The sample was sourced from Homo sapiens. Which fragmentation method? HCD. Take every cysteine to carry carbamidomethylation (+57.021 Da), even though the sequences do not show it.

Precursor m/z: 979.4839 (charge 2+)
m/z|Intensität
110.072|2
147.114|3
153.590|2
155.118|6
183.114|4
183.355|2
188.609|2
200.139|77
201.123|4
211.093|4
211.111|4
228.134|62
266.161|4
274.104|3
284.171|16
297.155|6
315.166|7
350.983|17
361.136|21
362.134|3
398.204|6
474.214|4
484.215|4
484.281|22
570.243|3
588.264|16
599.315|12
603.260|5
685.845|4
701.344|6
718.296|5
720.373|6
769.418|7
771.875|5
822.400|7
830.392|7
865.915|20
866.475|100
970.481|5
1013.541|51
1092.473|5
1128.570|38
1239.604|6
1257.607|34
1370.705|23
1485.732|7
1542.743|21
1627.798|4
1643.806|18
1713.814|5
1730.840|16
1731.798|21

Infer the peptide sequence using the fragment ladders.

A precursor at m/z 979.4839 with charge 2+ means a neutral mass of 1956.953 Da.

y series, C-terminal end first, starting from the mass of water plus a proton (19.018):
y1 147.114: +128.096 = K
y2 284.171: +137.057 = H
y4 484.281: +200.110 = possibly L/I + S, or T + V
y5 599.315: +115.034 = D
y7 769.418: +170.103 = possibly A + V, or G + L/I
y8 866.475: +97.057 = P
y9 1013.541: +147.066 = F
y10 1128.570: +115.029 = D
y11 1257.607: +129.037 = E
y12 1370.705: +113.098 = L/I
y13 1485.732: +115.027 = D
y14 1542.743: +57.011 = G
y15 1643.806: +101.063 = T
y16 1730.840: +87.034 = S
From the end of the y ladder to the whole peptide (MH+): 227.12 = possibly A + R, or L/I + N, or Q + V

b ions, from the N-terminus, starting at a proton (1.007):
b2 228.134: +227.127 = possibly A + R, or L/I + N, or Q + V
b3 315.166: +87.032 = S
b 588.264: +273.098 = possibly C(+57.02) + L/I, or S + W
b 701.344: +113.080 = L/I
b 830.392: +129.048 = E
b 1092.473: +262.081 = possibly D + F, or D + M(+15.99), or M + M

Together the steps give {227.127}STGDLEDFP{170.103}D{200.110}HK, with each open stretch written as its mass. Any L could be I.

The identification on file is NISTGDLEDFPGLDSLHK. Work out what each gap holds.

Gap 227.127 -> NI (227.127)
Gap 170.103 -> GL (170.106)
Gap 200.110 -> SL (200.116)
Whole peptide: calculated 1956.943 Da, measured 1956.953.

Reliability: high
Peak assignments:
| m/z | ion |
|---|---|
| 147.114 | y1 |
| 284.171 | y2 |
| 484.281 | y4 |
| 599.315 | y5 |
| 769.418 | y7 |
| 866.475 | y8 |
| 1013.541 | y9 |
| 1128.570 | y10 |
| 1257.607 | y11 |
| 1370.705 | y12 |
| 685.845 | y12 2+ |
| 1485.732 | y13 |
| 1542.743 | y14 |
| 771.875 | y14 2+ |
| 1643.806 | y15 |
| 822.400 | y15 2+ |
| 1730.840 | y16 |
| 865.915 | y16 2+ |
| 228.134 | b2 |
| 315.166 | b3 |
| 588.264 | b6 |
| 701.344 | b7 |
| 830.392 | b8 |
| 1092.473 | b10 |
| 266.161 | y2-H2O |
| 1239.604 | y11-H2O |
| 1713.814 | y16-NH3 |
| 211.111 | b2-NH3 |
| 297.155 | b3-H2O |
| 398.204 | b4-H2O |
| 570.243 | b6-H2O |
| 200.139 | a2 |
| 970.481 | prec-H2O 2+ |
| 183.114 | internal IS-H2O |
| 201.123 | internal IS |
| 274.104 | internal TGD |
| 361.136 | internal STGD |
| 110.072 | immonium H |